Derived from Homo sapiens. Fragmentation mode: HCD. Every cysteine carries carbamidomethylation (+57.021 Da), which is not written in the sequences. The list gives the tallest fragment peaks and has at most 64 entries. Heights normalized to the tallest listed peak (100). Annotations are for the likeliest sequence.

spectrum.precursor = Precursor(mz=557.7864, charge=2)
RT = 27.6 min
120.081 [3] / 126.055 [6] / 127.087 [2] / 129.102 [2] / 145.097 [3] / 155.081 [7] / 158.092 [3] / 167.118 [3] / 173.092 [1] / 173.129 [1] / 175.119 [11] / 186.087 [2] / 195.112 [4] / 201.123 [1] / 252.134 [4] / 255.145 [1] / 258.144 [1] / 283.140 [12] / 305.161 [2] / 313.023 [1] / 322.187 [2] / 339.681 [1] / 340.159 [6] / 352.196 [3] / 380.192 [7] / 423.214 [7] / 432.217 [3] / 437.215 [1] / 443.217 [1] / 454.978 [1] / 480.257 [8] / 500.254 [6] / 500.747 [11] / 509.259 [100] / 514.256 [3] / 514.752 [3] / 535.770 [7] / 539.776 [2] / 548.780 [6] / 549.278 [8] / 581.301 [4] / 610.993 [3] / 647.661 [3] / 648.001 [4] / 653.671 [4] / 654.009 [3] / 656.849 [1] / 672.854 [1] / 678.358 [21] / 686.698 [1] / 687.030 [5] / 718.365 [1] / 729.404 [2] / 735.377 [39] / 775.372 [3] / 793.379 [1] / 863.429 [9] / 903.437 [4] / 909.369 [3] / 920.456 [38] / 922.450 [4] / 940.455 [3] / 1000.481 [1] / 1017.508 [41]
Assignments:
175.119: y1
322.187: y2
480.257: y4
581.301: y5
678.358: y6
339.681: y6++
735.377: y7
863.429: y8
432.217: y8++
920.456: y9
1017.508: y10
509.259: y10++
195.112: b2
252.134: b3
380.192: b4
437.215: b5
793.379: b9
940.455: b10
158.092: y1-NH3
305.161: y2-NH3
423.214: y8-H2O++
903.437: y9-NH3
1000.481: y10-NH3
500.254: y10-H2O++
500.747: y10-NH3++
775.372: b9-H2O
922.450: b10-H2O
167.118: a2
352.196: a4
548.780: prec-H2O++
549.278: prec-NH3++
127.087: internal PG-CO
155.081: internal PG
186.087: internal GQ
283.140: internal PGQ
340.159: internal PGQG
120.081: imm. F
Best hit: PPGQGPTGTFR (near certain, 99%)
Calculated mass: 1113.5567 Da
Mass error: +1.4 ppm
Backbone bonds with an ion: 9 of 10
Protein match: Proline-rich protein 5 (PRR5, P85299)
Species: Homo sapiens
Observed mass: 1113.558 Da
Residues the ladder does not order: G8-T9